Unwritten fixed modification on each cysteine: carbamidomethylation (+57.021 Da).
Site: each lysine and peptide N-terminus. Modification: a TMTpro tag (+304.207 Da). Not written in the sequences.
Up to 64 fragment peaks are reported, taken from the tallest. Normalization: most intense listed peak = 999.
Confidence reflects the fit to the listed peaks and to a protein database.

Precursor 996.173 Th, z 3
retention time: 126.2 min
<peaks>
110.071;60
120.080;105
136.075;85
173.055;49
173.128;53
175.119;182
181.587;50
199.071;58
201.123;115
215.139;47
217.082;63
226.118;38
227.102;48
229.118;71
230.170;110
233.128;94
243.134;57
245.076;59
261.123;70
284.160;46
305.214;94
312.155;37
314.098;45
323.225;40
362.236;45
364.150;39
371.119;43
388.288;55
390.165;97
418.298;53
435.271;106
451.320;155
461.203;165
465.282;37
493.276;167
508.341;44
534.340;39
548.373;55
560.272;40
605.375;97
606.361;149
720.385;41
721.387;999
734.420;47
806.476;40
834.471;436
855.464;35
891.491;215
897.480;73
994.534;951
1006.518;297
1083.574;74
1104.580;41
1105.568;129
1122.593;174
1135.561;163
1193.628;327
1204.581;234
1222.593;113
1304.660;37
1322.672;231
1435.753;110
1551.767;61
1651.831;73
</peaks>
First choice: GMLDIGDESLTDLEAQPYEAVFLR
Match confidence: confident
Elemental formula: C126[13C]7H209N29[15N]2O44S | Calculated mass: 2985.4966 Da | Matched intensity: 87% | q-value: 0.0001 | Protein match: Endoplasmic reticulum protein SC65 (P3h4, Q8K2B0) | Species: Mus musculus | Observed mass: 2985.497 Da
Annotated peaks: Imm-F 120.080, Imm-Y 136.075, internal GD 173.055, internal SL-CO 173.128, y1 175.119, internal ES-H2O 199.071, internal SL 201.123, internal LT 215.139, internal ES 217.082, internal QP 226.118, internal LD 229.118, internal PY-CO 233.128, internal LE 243.134, internal DE 245.076, internal PY 261.123, intact tag 305.214, b1 362.236, internal YEA 364.150, internal PYE 390.165, y3 435.271, internal PYEA 461.203, a2 465.282, b2 493.276, y4 534.340, internal PYEAV 560.272, y5 605.375, b3 606.361, b4 721.387, y6 734.420, a5 806.476, b5 834.471, b6 891.491, y7 897.480, y8 994.534, b7 1006.518, y9-H2O 1104.580, y9-NH3 1105.568, y9 1122.593, b8 1135.561, y10 1193.628, b9-H2O 1204.581, b9 1222.593, y11-H2O 1304.660, y11 1322.672, y12 1435.753, y14 1651.831

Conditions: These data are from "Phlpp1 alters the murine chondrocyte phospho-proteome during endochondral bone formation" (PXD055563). Taxonomy: Mus musculus. The sample: material: chondrocytes; extract: total protein (unenriched); fraction: 08. The digestion used trypsin. The instrument in this experiment was Orbitrap Fusion Lumos.